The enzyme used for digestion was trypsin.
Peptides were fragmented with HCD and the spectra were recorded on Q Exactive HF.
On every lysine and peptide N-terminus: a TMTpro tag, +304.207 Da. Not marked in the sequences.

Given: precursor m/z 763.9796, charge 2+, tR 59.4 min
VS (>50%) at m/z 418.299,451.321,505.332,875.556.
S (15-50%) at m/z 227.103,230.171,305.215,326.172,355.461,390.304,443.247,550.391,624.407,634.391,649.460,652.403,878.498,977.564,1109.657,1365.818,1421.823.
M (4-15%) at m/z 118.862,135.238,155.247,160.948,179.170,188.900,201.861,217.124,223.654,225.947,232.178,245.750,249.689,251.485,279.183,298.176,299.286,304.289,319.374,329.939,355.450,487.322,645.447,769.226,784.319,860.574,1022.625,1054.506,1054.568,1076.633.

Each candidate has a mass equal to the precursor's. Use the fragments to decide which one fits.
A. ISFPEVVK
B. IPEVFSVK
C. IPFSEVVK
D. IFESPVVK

Answer A: ISFPEVVK. Matched b and y ions by option: 12 for A, 6 for B, 8 for C and 8 for D.

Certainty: almost certain, 99%
Assignments: 227.103 [PE internal], 305.215 [cleaved tag], 326.172 [PEV internal], 390.304 [a1], 418.299 [b1], 451.321 [y1], 487.322 [b2-H2O], 505.332 [b2], 550.391 [y2], 624.407 [a3], 634.391 [b3-H2O], 649.460 [y3], 652.403 [b3], 875.556 [y5], 878.498 [b5], 977.564 [b6], 1022.625 [y6], 1076.633 [b7], 1109.657 [y7]